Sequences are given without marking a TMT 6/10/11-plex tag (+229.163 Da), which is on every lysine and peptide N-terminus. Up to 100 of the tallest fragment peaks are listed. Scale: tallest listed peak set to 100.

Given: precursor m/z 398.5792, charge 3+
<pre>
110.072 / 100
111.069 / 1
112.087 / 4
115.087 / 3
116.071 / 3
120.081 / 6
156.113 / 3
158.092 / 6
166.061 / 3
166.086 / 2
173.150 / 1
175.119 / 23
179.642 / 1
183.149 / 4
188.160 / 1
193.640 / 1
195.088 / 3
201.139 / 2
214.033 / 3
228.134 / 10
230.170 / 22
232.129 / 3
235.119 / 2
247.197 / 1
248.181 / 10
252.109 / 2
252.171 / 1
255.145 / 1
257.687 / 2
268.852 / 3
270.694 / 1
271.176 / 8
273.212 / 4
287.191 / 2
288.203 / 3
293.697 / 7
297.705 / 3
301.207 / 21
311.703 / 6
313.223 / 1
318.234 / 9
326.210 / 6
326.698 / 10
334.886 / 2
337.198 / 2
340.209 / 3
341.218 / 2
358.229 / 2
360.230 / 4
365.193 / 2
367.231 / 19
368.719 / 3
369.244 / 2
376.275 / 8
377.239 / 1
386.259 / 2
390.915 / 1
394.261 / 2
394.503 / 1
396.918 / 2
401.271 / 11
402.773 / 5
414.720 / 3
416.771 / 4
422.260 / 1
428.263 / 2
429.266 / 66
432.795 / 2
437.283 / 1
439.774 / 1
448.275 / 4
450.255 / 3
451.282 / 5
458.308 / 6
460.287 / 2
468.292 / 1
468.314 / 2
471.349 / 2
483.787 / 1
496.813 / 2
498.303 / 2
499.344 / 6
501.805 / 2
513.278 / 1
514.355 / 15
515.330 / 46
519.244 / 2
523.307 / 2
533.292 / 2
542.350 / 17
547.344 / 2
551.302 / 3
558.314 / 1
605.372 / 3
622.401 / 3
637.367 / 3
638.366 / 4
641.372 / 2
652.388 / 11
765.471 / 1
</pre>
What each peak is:
ion	m/z
y1 +R	175.119
y2 +L	288.203
y4 +GI	458.308
y5 +G	515.330
y6 +H	652.388
y6^2+	326.698
y7 +I	765.471
b1 +A	301.207
b2 +Q	429.266
b3 +I	542.350
b4^2+ +H	340.209
b5^2+ +G	368.719
y1-17	158.092
y2-17	271.176
y5-17	498.303
b8-17^2+	501.805
a1	273.212
a2	401.271
a3	514.355
HG internal	195.088
GGI internal	228.134
HGG internal	252.109
GGIL internal	341.218
IHGG internal	365.193
imm H	110.072
imm R-17	112.087
whole tag	230.170
Interpretation: AQIHGGILR (99%)
Mods: only the fixed ones | Chemical formula: C50[13C]4H93N16[15N]O13 | Error: -7.2 ppm | Share of listed intensity explained: 64% | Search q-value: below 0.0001

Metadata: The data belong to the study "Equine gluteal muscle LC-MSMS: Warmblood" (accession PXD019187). The sample comes from Equus caballus. Sample conditions: strain: Warmblood; material: gluteus medius muscle; mixed groups: myofibrillar myopathy and control horses in one TMT10 set; extract: RIPA buffer protein extract, tryptic peptides. Digestion protease: trypsin. The instrument in this experiment was Q Exactive HF.